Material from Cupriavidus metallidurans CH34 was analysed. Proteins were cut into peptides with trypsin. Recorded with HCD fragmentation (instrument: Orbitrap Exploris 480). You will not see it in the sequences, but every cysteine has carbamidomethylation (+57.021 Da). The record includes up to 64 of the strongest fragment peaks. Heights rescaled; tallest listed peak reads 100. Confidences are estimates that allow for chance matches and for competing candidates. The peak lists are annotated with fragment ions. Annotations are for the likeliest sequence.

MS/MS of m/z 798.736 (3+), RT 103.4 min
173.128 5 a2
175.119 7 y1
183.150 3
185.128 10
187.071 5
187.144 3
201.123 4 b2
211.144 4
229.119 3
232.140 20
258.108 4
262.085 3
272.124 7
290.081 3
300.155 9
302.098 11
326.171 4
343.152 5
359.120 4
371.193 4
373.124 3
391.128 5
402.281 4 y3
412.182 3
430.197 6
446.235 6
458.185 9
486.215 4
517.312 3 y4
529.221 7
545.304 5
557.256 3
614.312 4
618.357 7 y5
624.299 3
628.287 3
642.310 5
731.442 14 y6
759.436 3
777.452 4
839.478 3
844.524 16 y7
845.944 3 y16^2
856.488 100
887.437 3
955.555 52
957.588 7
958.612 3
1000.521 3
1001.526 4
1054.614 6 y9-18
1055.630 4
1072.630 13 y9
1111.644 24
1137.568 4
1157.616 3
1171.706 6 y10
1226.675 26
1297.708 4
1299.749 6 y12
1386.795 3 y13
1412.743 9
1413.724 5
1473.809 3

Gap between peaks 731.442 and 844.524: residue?
Delta = 113.082; match: leucine or isoleucine (L/I) (residue mass 113.084).

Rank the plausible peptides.
VTCETLGCSSGAVDIIITDVKR
Certainty: confident, 99%

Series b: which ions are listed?
b2.

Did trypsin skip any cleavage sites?
Cleavage was missed after K21, for a total of 1.

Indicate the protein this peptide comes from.
Tautomerase (Rmet_0808, Q1LQ82), residues 27 to 48.